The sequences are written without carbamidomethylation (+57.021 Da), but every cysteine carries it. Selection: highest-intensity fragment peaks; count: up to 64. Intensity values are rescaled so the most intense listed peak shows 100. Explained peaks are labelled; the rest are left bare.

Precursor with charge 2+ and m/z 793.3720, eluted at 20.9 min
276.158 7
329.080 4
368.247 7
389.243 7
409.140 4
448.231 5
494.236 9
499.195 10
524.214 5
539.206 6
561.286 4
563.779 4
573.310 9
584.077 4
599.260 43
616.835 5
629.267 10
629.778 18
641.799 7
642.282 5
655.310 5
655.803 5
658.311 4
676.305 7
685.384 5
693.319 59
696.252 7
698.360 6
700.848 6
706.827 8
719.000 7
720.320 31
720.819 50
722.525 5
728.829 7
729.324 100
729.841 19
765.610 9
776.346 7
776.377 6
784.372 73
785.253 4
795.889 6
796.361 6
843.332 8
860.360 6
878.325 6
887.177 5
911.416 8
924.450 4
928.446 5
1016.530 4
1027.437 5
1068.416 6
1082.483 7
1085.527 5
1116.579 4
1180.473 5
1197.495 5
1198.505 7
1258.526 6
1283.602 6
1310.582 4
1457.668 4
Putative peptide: no peptide assigned
Observed mass: 1584.729 Da

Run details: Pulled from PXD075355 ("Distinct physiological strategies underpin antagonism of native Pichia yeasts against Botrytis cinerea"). Species listed for the study: Pichia kudriavzevii and Pichia kluyveri. The sample: material: cells from culture; treatment: mono-culture. Proteins were cut into peptides with trypsin. The peptides were measured on timsTOF Pro.